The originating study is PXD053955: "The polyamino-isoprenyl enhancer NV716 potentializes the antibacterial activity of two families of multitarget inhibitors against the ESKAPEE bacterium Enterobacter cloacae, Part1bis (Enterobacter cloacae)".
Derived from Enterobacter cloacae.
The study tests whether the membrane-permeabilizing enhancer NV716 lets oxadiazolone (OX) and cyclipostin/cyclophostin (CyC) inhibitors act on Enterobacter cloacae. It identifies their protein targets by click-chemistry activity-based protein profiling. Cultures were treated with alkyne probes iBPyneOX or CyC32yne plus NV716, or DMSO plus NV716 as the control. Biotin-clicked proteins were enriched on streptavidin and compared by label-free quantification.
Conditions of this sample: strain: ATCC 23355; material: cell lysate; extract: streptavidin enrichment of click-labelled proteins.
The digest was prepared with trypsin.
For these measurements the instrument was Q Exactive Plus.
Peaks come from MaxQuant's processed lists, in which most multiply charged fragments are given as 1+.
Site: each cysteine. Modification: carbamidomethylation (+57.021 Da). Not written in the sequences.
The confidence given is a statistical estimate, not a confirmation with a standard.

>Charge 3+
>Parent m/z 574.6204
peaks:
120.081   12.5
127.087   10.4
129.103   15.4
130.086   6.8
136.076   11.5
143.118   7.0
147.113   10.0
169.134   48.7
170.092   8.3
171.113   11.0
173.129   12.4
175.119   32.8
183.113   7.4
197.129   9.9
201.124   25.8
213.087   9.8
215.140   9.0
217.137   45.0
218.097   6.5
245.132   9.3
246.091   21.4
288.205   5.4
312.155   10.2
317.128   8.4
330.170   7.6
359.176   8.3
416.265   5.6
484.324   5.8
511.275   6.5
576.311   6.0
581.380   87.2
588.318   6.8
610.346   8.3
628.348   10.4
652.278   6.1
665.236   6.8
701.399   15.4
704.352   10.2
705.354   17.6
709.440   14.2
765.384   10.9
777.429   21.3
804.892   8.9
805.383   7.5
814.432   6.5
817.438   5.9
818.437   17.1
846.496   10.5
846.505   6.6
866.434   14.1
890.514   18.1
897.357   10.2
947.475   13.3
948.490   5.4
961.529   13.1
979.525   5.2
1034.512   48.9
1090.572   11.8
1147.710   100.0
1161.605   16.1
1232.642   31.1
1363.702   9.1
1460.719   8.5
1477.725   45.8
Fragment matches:
| m/z | ion |
|---|---|
| 175.119 | y1 +R |
| 484.324 | y4 +PLV |
| 581.380 | y5 +P |
| 709.440 | y6 +Q |
| 846.496 | y7 +H |
| 961.529 | y8 +D |
| 1090.572 | y9 +E |
| 1161.605 | y10 +A |
| 1232.642 | y11 +A |
| 1477.725 | y13 +NM |
| 804.892 | y14^2 +M |
| 245.132 | b2 +IM |
| 359.176 | b3 +N |
| 217.137 | a2 |
| 317.128 | int. NMA |
Peptide: IMNMAAEDHQPPLVR
Match confidence: 99%
Modifications: none; Molecular formula: C73H120N22O22S2; Precursor error: +0.3 ppm; Intensity explained: 34%; Backbone bonds with an ion: 12 of 14; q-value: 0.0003